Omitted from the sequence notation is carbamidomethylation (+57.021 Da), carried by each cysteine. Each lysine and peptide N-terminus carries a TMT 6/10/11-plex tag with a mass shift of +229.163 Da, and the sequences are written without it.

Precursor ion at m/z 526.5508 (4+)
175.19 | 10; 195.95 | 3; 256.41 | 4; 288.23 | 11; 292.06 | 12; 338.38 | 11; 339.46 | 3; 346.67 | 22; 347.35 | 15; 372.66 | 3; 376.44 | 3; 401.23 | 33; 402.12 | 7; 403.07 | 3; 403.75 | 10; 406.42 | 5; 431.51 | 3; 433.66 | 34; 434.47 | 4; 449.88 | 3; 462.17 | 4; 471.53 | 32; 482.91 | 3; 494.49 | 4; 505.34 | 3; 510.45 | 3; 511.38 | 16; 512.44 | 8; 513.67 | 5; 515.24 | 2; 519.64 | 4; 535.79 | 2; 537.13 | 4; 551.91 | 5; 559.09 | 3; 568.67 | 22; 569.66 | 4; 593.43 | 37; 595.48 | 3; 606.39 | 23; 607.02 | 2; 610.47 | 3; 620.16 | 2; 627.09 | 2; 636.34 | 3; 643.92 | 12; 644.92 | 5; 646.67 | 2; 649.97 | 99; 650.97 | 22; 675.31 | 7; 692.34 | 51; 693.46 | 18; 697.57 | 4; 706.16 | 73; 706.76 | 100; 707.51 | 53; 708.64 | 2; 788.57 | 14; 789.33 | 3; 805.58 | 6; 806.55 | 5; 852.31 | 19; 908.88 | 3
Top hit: LTDDHVQFLIYQILR
Estimated probability: 99%
Modifications: only the fixed ones; Mass error: +0.7 ppm; Matched intensity: 46%; From protein: Mitogen-activated protein kinase 14 (MAPK14, Q16539); Position in protein: 122-136; Taxon: Homo sapiens; Measured neutral mass: 2102.174 Da
Peaks accounted for:
175.19  y1
288.23  y2
401.23  y3
692.34  y5
346.67  y5^2+
805.58  y6
593.43  b8^2+
649.97  b9^2+
706.76  b10^2+
852.31  b12^2+
402.12  y3 iso1
693.46  y5 iso1

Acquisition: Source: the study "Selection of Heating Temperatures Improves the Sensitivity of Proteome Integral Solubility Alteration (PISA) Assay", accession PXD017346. Organism: Homo sapiens. Experimental condition: material: cell line lysate. Proteins were proteolysed with trypsin. Instrument = Orbitrap Fusion; fragmentation = CID. Fragment masses are of low resolution, good to about 0.5 m/z.